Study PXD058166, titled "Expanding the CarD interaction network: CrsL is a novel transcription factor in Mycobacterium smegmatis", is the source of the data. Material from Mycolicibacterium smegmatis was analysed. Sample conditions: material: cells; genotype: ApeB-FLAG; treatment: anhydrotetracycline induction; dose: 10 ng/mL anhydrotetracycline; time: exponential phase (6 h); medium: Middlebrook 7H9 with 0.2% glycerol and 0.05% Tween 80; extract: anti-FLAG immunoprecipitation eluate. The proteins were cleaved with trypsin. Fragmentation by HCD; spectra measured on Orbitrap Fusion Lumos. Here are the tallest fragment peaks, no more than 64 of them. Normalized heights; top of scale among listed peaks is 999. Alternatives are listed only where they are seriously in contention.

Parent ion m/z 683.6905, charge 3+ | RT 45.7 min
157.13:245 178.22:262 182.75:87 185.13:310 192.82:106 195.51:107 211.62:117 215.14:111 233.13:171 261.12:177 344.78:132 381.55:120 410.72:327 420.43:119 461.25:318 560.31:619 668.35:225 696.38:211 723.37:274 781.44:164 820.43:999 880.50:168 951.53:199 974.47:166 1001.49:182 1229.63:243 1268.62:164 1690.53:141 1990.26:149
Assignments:
- 157.13: a2
- 185.13: b2
- 233.13: int PY-CO
- 261.12: int PY
- 410.72: y7²⁺
- 461.25: y4
- 560.31: y5
- 668.35: b7
- 723.37: y6
- 781.44: b8
- 820.43: y7
- 880.50: b9
- 951.53: b10
- 1229.63: b12
- 1268.62: y11
Proposed sequence: LAAFGAHIVAYDPYVSQAR
Assignment confidence: secure, 99%
Lower-ranked matches: -
Modifications: none | Calculated monoisotopic mass: 2048.0480 Da | Share of listed intensity explained: 70% | Bond coverage: 9 of 18 | Protein match: D-3-phosphoglycerate dehydrogenase (serA, I7FJ29) | Residues: 160-178 | Neutral mass: 2048.050 Da | Order not shown by the fragments: L1-A2, A3-H7, Y11-D12, S16-R19